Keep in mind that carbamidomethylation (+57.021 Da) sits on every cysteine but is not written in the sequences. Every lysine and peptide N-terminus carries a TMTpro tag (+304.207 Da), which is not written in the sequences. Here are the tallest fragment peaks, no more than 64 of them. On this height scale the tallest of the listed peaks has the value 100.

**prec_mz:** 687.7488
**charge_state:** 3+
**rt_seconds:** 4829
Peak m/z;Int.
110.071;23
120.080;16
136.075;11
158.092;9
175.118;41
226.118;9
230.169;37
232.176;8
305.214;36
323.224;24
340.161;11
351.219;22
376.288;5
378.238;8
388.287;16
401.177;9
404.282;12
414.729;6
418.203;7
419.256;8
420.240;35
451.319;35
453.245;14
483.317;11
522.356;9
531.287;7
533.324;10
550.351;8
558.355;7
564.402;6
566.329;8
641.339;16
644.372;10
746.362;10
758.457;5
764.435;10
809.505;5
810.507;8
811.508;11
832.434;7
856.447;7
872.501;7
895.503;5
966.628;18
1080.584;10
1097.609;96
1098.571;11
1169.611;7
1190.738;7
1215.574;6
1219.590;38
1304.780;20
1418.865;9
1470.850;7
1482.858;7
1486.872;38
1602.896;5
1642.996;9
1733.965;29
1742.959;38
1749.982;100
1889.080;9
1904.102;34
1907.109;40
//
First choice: DLKPQNLLINER - 0.90
Modified residues: only the fixed ones | Chemical formula: C79[13C]14H159N21[15N]4O26 | Monoisotopic mass: 2060.2239 Da | Intensity explained: 18% | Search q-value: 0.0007 | Precursor neutral mass: 2060.225 Da | Order not shown by the fragments: P4-Q5, N10-E11
Fragment ions: 175.12 y1, 418.20 y3, 531.29 y4, 644.37 y5, 420.24 b1, 533.32 b2, 483.32 b3++, 1190.74 b5, 1304.78 b6, 158.09 y1-NH3, 401.18 y3-NH3, 305.21 cleaved tag

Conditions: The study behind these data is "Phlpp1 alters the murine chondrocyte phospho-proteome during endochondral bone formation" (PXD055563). Sampled organism(s): Mus musculus. Experimental condition: material: chondrocytes; extract: total protein (unenriched); fraction: 11. The peptides come from proteins digested with trypsin. Acquired on Orbitrap Fusion Lumos.